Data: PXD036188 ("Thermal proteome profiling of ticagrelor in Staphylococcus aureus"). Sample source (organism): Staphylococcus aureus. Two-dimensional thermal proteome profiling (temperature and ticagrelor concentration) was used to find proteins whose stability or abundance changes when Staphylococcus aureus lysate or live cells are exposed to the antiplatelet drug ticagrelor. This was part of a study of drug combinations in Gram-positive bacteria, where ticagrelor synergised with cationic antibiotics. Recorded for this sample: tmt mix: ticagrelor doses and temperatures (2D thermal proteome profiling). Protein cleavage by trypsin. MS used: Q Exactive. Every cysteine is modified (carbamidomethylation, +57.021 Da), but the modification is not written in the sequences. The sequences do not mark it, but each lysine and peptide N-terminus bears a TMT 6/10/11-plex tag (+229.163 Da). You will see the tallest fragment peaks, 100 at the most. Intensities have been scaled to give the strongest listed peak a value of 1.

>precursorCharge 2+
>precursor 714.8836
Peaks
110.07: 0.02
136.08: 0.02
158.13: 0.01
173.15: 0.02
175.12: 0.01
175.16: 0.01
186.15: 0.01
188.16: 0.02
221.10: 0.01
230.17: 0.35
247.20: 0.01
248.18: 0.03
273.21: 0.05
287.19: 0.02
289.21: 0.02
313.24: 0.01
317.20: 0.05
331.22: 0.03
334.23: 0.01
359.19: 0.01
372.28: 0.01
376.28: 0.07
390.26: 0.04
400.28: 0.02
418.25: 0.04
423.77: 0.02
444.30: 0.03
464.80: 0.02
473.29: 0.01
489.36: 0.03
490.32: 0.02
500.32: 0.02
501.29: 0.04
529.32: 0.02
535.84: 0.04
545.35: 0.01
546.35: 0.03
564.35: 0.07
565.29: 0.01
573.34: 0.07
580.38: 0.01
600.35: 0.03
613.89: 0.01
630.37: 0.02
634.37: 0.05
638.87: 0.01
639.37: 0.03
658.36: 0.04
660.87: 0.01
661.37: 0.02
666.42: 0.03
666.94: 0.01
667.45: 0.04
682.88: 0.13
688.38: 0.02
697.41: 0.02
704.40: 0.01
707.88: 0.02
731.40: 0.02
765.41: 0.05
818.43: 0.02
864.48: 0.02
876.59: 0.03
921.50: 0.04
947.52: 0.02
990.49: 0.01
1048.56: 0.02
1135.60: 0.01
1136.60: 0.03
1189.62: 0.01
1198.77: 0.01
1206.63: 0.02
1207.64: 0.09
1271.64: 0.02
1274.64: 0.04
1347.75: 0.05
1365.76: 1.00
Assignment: STM(ox)VMSGNK
Probability: 90%
Mods: oxidation on M3
Molecular formula: C53[13C]8H107N13[15N]2O19S2
Monoisotopic mass: 1427.7518 Da
Bond coverage: 7 of 8
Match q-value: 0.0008
Protein match: Glyceraldehyde-3-phosphate dehydrogenase 2 (gapA2, P64180)
Protein positions: 296-304
Order not fixed by the main ion series: S6-G7
Peaks accounted for: {"tag ion": 230.17, "a1": 289.21, "b1": 317.20, "y1": 376.28, "a2": 390.26, "b2": 418.25, "y2-NH3": 473.29, "y2": 490.32, "b3-CH4SO": 501.29, "b3": 565.29, "b4-CH4SO": 600.35, "y4": 634.37, "precursor-CH4SO^2": 682.88, "b5-CH4SO": 731.40, "y5": 765.41, "b6-CH4SO": 818.43, "y6": 864.48, "y7-CH4SO": 947.52, "y8-CH4SO": 1048.56}